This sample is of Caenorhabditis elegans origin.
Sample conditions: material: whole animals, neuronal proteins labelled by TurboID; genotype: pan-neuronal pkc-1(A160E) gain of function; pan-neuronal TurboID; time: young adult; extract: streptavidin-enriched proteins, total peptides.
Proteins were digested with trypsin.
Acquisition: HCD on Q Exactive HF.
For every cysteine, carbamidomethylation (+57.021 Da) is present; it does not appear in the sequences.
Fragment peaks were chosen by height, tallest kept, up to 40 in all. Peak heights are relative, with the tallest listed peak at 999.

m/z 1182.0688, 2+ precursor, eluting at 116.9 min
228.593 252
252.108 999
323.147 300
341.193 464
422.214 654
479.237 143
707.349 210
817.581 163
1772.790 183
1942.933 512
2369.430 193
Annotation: 252.108: b2, 422.214: b4, 341.193: y3, 323.147: b3, 707.349: b7, 479.237: b5
Putative IDs:
1. HNAVGIDLGTTYSCVGVFMHGK | 90%
Mods: only the fixed ones
Elemental formula: C103H159N29O31S2
Calculated monoisotopic mass: 2362.1198 Da
Error: +1.4 ppm
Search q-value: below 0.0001